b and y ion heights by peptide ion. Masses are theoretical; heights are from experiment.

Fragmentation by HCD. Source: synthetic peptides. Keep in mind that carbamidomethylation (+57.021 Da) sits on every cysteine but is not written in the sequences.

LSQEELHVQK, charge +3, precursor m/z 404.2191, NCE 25
138.089   4 [y2(2+)]
147.113   149 [y1]
201.123   208 [b2]
256.153   34 [y4(2+)]
275.171   110 [y2]
312.695   57 [y5(2+)]
329.182   5 [b3]
374.240   143 [y3]
377.216   23 [y6(2+)]
419.209   4 [b7(2+)]
441.738   92 [y7(2+)]
458.225   7 [b4]
468.743   1 [b8(2+)]
505.767   171 [y8(2+)]
511.299   194 [y4]
532.772   12 [b9(2+)]
549.283   1000 [y9(2+)]
587.267   17 [b5]
624.383   101 [y5]
700.351   2 [b6]
753.425   111 [y6]
837.410   2 [b7]
882.468   234 [y7]
936.479   1 [b8]

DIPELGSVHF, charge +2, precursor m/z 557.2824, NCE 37
166.086   108 [y1]
229.118   80 [b2]
303.145   1000 [y2]
402.214   82 [y3]
443.227   381 [y8(2+)]
455.214   22 [b4]
489.246   60 [y4]
546.267   348 [y5]
659.351   548 [y6]
788.394   307 [y7]
885.446   284 [y8]

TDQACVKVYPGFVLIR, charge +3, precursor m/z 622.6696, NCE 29
175.119   88 [y1]
217.082   195 [b2]
288.203   52 [y2]
345.140   100 [b3]
401.253   563 [y7(2+)]
416.178   55 [b4]
451.724   25 [b8(2+)]
482.784   89 [y8(2+)]
500.355   150 [y4]
576.208   42 [b5]
596.366   73 [y10(2+)]
645.900   27 [y11(2+)]
647.424   118 [y5]
675.277   83 [b6]
704.445   341 [y6]
725.916   205 [y12(2+)]
761.434   296 [y13(2+)]
801.498   1000 [y7]
803.372   46 [b7]
825.463   233 [y14(2+)]
846.445   12 [b15(2+)]
882.977   107 [y15(2+)]
902.440   267 [b8]
964.561   234 [y8]
1063.630   128 [y9]
1065.503   102 [b9]
1191.725   47 [y10]
1219.578   21 [b11]

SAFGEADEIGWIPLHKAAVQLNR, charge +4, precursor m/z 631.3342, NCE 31
159.076   152 [b2]
175.119   22 [y1]
306.145   34 [b3]
363.166   19 [b4]
402.246   11 [y3]
416.251   113 [y11(3+)]
450.275   18 [y8(2+)]
453.945   13 [y12(3+)]
492.209   21 [b5]
518.804   156 [y9(2+)]
530.305   37 [y4]
534.979   16 [y14(3+)]
572.674   18 [y15(3+)]
575.346   24 [y10(2+)]
623.873   1000 [y11(2+)]
629.373   30 [y5]
677.709   26 [y18(3+)]
680.415   220 [y12(2+)]
700.410   50 [y6]
739.731   27 [y20(3+)]
771.447   98 [y7]
773.454   109 [y13(2+)]
788.753   67 [y21(3+)]
801.965   627 [y14(2+)]
807.316   52 [b8]
858.507   142 [y15(2+)]
899.542   66 [y8]
923.028   48 [y16(2+)]
977.421   24 [b10]
980.542   61 [y17(2+)]
1016.060   50 [y18(2+)]
1036.601   21 [y9]
1163.500   23 [b11]
1246.738   55 [y11]

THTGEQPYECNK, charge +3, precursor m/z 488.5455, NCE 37
147.113   98 [y1]
239.114   1000 [b2]
261.156   246 [y2]
263.616   90 [b5(2+)]
327.646   17 [b6(2+)]
340.162   254 [b3]
397.183   194 [b4]
405.676   208 [y6(2+)]
421.186   461 [y3]
526.226   486 [b5]
550.229   546 [y4]
654.284   317 [b6]
713.292   456 [y5]
810.345   436 [y6]

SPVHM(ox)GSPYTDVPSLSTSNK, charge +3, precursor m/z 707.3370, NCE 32
147.113   59 [y1]
185.092   73 [b2]
261.156   37 [y2]
348.188   76 [y3]
356.658   29 [b7(2+)]
405.184   126 [b8(2+)]
417.222   300 [y8(2+)]
421.219   51 [b4]
449.235   64 [y4]
486.716   58 [b9(2+)]
536.267   162 [y5]
568.255   46 [b5]
594.753   150 [b11(2+)]
625.276   45 [b6]
649.352   133 [y6]
712.308   254 [b7]
736.384   166 [y7]
833.436   1000 [y8]
932.505   44 [y9]
972.424   81 [b9]
1047.532   62 [y10]
1148.579   37 [y11]
1188.499   194 [b11]
1287.567   32 [b12]

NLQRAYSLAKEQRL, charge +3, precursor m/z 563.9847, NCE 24
132.102   107 [y1]
228.134   81 [b2]
337.203   213 [y5(2+)]
372.722   351 [y6(2+)]
373.701   46 [b6(2+)]
416.262   369 [y3]
417.217   150 [b7(2+)]
429.264   150 [y7(2+)]
472.780   85 [y8(2+)]
509.277   122 [b9(2+)]
545.304   1000 [y4]
554.311   372 [y9(2+)]
573.325   97 [b10(2+)]
637.846   451 [b11(2+)]
673.399   512 [y5]
731.910   285 [y12(2+)]
744.436   372 [y6]
746.394   118 [b6]
788.452   57 [y13(2+)]
833.426   252 [b7]
857.520   62 [y7]
944.552   70 [y8]
946.510   239 [b8]
1017.548   365 [b9]

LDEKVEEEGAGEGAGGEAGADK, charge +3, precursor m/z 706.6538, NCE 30
147.113   88 [y1]
229.118   156 [b2]
262.140   71 [y2]
333.177   69 [y3]
358.161   66 [b3]
388.183   52 [y9(2+)]
390.198   226 [y4]
416.693   45 [y10(2+)]
461.235   210 [y5]
486.256   83 [b4]
509.725   44 [y12(2+)]
515.240   100 [b9(2+)]
550.759   83 [b10(2+)]
579.270   60 [b11(2+)]
585.324   100 [b5]
590.278   72 [y6]
647.299   224 [y7]
672.302   104 [b13(2+)]
704.321   1000 [y8]
714.367   145 [b6]
775.358   282 [y9]
832.380   859 [y10]
843.409   120 [b7]
961.422   81 [y11]
972.452   96 [b8]
1018.444   242 [y12]
1029.474   150 [b9]
1100.511   158 [b10]
1157.532   115 [b11]

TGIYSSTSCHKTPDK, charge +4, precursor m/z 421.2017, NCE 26
147.113   545 [y1]
159.076   288 [b2]
262.140   66 [y2]
272.160   371 [b3]
358.506   94 [y9(3+)]
359.193   320 [y3]
363.201   89 [y6(2+)]
387.517   111 [y10(3+)]
435.224   151 [b4]
443.216   170 [y7(2+)]
460.240   181 [y4]
470.882   131 [y12(3+)]
486.732   942 [y8(2+)]
522.256   65 [b5]
537.256   1000 [y9(2+)]
580.772   858 [y10(2+)]
588.335   90 [y5]
624.288   653 [y11(2+)]
705.820   388 [y12(2+)]
725.394   112 [y6]

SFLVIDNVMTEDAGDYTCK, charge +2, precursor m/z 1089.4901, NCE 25
235.108   183 [b2]
307.143   49 [y2]
348.192   634 [b3]
408.191   125 [y3]
447.260   589 [b4]
560.344   137 [b5]
571.254   132 [y4]
675.371   32 [b6]
686.281   35 [y5]
743.303   182 [y6]
789.414   54 [b7]
814.340   208 [y7]
888.483   304 [b8]
915.898   116 [y16(2+)]
929.367   257 [y8]
972.440   46 [y17(2+)]
1019.523   42 [b9]
1058.410   193 [y9]
1159.457   560 [y10]
1290.498   1000 [y11]
1389.566   161 [y12]
1503.609   181 [y13]
1618.636   430 [y14]
1731.720   269 [y15]